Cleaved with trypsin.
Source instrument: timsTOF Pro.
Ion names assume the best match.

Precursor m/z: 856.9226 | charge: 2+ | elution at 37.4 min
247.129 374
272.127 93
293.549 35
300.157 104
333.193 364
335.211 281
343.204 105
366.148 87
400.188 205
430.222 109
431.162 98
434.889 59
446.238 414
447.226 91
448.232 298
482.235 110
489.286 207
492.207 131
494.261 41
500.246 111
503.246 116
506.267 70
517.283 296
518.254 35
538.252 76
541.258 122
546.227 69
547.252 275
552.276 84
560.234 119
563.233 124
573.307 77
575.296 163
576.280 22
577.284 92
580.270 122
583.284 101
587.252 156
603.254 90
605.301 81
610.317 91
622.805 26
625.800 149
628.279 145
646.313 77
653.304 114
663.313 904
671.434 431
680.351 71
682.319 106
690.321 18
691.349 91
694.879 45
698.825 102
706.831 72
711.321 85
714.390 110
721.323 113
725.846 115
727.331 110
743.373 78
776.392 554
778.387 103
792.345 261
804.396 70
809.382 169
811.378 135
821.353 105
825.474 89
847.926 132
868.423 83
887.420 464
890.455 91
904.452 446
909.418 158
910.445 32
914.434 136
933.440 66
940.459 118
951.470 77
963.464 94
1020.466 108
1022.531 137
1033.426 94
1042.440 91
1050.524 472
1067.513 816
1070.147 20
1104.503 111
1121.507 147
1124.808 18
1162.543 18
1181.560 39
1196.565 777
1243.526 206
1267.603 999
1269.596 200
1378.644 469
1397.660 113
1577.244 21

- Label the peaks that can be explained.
  y2: 333.19
y4: 576.28
y5: 663.31
y6: 776.39
y7: 904.45
y8: 1067.51
y9: 1196.57
y10: 1267.60
b4: 446.24
b5: 517.28
b6: 646.31
b7: 809.38
b9: 1050.52
y7-NH3: 887.42
y10-NH3²⁺: 625.80
y11-NH3: 1378.64
b5-NH3: 500.25
b7-NH3: 792.35
a9: 1022.53
parent-H2O²⁺: 847.93
int QAEY: 492.21

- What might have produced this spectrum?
  VFAQAEYQISENWK
P(correct): 0.99

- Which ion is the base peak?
  The peak at m/z 1267.603 comes from y10, that is, the last 10 residues (AEYQISENWK), charge 1+.

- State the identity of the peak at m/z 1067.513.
  The peak at m/z 1067.513 is the ion y8, which here means the last 8 residues (YQISENWK), charge 1+.

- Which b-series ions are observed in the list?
  b4, b5, b6, b7 and b9.

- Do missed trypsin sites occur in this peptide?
  It has none.